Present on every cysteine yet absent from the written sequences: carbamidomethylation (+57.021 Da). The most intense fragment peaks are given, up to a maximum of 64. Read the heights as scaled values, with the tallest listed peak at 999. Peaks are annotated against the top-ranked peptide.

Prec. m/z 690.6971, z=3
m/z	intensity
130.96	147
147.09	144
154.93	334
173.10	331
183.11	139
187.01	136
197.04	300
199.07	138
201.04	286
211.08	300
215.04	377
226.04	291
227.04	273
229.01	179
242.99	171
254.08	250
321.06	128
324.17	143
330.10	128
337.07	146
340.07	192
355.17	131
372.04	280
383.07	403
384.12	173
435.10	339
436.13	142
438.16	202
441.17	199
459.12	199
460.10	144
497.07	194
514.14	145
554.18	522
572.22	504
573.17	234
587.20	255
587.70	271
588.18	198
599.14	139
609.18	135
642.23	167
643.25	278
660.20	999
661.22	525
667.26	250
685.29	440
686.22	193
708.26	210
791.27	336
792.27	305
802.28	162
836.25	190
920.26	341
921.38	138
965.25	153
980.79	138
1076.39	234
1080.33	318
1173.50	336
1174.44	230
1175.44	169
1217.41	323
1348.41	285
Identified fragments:
| m/z | ion |
|---|---|
| 147.09 | y1 |
| 173.10 | a2 |
| 183.11 | b2-H2O |
| 201.04 | b2 |
| 321.06 | y3 |
| 330.10 | b3 |
| 435.10 | y4 |
| 441.17 | b4-H2O |
| 459.12 | b4 |
| 554.18 | b5-H2O |
| 572.22 | b5 |
| 573.17 | b5 13C |
| 587.70 | y11++ |
| 642.23 | y6-H2O |
| 643.25 | y6-NH3 |
| 660.20 | y6 |
| 661.22 | y6 13C |
| 667.26 | b6-H2O |
| 685.29 | b6 |
| 686.22 | b6 13C |
| 791.27 | y7 |
| 920.26 | y8 |
| 921.38 | y8 13C |
| 1076.39 | y10 |
| 1173.50 | y11 |
| 1174.44 | y11 13C |
Plausible peptides:
- SLEELIIVPGVEMPQNSSK (99%)
Molecular formula: C90H152N22O31S
Monoisotopic mass: 2069.0715 Da
Mass error: -1.0 ppm
Matched intensity: 49%
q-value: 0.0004
From protein: Clostridial hydrophobic (Tery_2459, Q112A3)
Residues: 276-294
Protein's organism: Trichodesmium erythraeum
Observed mass: 2069.069 Da

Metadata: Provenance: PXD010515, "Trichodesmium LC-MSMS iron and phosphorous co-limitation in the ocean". The sample was obtained from Trichodesmium erythraeum IMS101. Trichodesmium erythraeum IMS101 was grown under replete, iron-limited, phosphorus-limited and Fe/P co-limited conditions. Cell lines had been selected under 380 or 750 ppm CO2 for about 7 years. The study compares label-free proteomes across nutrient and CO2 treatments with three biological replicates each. Recorded for this sample: strain: IMS101. Digestion of the proteins employed trypsin. The peptides were measured on Orbitrap Fusion. Fragment tolerance: 0.5 m/z.